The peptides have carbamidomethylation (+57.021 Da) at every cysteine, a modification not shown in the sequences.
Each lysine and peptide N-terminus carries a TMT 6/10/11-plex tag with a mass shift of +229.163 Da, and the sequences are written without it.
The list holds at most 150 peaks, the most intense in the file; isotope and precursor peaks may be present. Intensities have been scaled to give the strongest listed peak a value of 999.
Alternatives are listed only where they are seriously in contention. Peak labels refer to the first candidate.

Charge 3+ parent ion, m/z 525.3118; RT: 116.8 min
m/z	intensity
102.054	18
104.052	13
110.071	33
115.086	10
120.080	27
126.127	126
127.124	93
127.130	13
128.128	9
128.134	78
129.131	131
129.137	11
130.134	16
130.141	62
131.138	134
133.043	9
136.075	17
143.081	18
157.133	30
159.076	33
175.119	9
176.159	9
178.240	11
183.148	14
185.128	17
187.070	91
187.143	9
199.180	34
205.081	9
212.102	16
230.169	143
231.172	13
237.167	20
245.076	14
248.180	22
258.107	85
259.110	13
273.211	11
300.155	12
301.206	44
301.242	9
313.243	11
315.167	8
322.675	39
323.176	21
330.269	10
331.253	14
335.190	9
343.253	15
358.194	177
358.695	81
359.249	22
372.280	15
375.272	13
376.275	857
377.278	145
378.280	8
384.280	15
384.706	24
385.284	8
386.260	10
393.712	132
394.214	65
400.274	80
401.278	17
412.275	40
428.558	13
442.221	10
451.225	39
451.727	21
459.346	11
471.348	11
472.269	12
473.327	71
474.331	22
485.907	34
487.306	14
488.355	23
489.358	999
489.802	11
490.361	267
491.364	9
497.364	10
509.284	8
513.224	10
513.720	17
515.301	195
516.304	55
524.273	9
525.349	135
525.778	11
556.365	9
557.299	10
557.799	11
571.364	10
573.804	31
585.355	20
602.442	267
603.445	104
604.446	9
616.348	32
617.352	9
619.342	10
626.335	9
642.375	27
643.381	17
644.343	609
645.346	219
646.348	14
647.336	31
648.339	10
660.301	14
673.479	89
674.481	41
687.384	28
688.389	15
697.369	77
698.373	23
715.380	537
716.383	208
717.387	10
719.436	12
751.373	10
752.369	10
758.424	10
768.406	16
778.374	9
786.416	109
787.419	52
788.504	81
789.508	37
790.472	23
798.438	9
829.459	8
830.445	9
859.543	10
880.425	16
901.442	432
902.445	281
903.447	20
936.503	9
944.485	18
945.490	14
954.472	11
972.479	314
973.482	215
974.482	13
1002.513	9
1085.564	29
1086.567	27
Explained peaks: [(102.054, "imm E"), (115.086, "int(AA-CO)"), (126.127, "reporter"), (127.124, "reporter"), (127.130, "reporter"), (128.128, "reporter"), (128.134, "reporter"), (129.131, "reporter"), (129.137, "reporter"), (130.134, "reporter"), (130.141, "reporter"), (131.138, "reporter"), (143.081, "int(AA)"), (157.133, "int(AL-CO)"), (159.076, "int(AD-CO)"), (185.128, "int(AL)"), (187.070, "int(AD)"), (230.169, "whole tag"), (231.172, "whole tag isotope"), (245.076, "int(DE)"), (258.107, "int(AAD)"), (259.110, "int(AAD) isotope"), (273.211, "a1"), (300.155, "int(DAL)"), (301.206, "b1"), (359.249, "y1-NH3"), (372.280, "a2"), (376.275, "y1"), (377.278, "y1 isotope"), (378.280, "y1 2nd isotope"), (400.274, "b2"), (401.278, "b2 isotope"), (471.348, "y2-H2O"), (487.306, "a3"), (489.358, "y2"), (490.361, "y2 isotope"), (491.364, "y2 2nd isotope"), (515.301, "b3"), (516.304, "b3 isotope"), (602.442, "y3"), (603.445, "y3 isotope"), (604.446, "y3 2nd isotope"), (616.348, "a4"), (617.352, "a4 isotope"), (626.335, "b4-H2O"), (644.343, "b4"), (645.346, "b4 isotope"), (646.348, "b4 2nd isotope"), (673.479, "y4"), (674.481, "y4 isotope"), (687.384, "a5"), (688.389, "a5 isotope"), (697.369, "b5-H2O"), (698.373, "b5-H2O isotope"), (715.380, "b5"), (716.383, "b5 isotope"), (717.387, "b5 2nd isotope"), (758.424, "a6"), (768.406, "b6-H2O"), (786.416, "b6"), (787.419, "b6 isotope"), (788.504, "y5"), (789.508, "y5 isotope"), (859.543, "y6"), (901.442, "b7"), (902.445, "b7 isotope"), (903.447, "b7 2nd isotope"), (944.485, "a8"), (945.490, "a8 isotope"), (954.472, "b8-H2O"), (972.479, "b8"), (973.482, "b8 isotope"), (974.482, "b8 2nd isotope"), (1085.564, "b9"), (1086.567, "b9 isotope")]
Candidates:
1. AVDEAADALLK | confident
Precursor mass error: +0.4 ppm; Intensity explained: 82%; Bonds covered: 10 of 10; Measured neutral mass: 1572.914 Da

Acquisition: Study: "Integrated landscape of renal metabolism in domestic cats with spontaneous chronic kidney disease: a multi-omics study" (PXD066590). The sample under study is from Felis catus. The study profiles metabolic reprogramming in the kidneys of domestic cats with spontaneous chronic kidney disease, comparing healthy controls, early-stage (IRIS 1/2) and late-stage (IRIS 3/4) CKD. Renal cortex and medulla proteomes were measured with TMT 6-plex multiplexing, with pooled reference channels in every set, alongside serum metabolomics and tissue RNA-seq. Conditions of this sample: material: kidney cortex. The digestion used trypsin. The instrument used was Orbitrap Fusion Lumos.